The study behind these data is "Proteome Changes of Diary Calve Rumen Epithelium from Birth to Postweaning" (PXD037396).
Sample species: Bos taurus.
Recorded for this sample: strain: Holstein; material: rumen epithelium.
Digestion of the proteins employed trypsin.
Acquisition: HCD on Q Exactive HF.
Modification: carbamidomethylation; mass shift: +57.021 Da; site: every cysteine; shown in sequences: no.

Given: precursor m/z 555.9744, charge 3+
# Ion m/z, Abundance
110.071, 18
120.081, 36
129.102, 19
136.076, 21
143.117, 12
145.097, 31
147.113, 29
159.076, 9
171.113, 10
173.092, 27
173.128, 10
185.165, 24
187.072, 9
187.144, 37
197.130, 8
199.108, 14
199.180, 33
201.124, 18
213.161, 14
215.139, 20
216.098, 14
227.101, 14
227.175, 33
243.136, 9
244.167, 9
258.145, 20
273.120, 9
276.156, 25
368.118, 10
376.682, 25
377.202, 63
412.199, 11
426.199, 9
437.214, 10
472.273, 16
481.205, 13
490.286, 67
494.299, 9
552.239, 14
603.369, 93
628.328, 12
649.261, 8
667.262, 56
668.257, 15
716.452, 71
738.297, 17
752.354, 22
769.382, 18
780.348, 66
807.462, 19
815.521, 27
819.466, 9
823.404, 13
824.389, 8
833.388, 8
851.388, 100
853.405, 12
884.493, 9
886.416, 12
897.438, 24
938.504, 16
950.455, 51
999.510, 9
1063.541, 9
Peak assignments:
- b8, 851.39
- y5, 603.37
- y6, 716.45
- y4, 490.29
- b7, 780.35
- y3, 377.20
- b6, 667.26
- b9, 950.46
- internal LT-CO, 187.14
- internal IL, 227.18
- internal IL-CO, 199.18
- y1, 147.11
- y7, 815.52
- y2, 276.16
- internal VI-CO, 185.17
- a7, 752.35
- y2-H2O, 258.15
- internal LT, 215.14
- y1-H2O, 129.10
- imm. H, 110.07
- y4-H2O, 472.27
- internal VI, 213.16
- b5, 552.24
- internal LHDD, 481.21
- internal AV-CO, 143.12
- internal AV, 171.11
- internal HDD, 368.12
- b4, 437.21
- b2, 187.07
- a2, 159.08
- b8 2+, 426.20
- b10, 1063.54
- b6-H2O, 649.26
- internal LT-H2O, 197.13
Peptide: GELHDDIAVILLTEK
P(correct): 99%
Formula: C74H124N18O25
Theoretical neutral mass: 1664.8985 Da
Mass error: +1.7 ppm
Explained intensity: 69%
Protein's organism: Bos taurus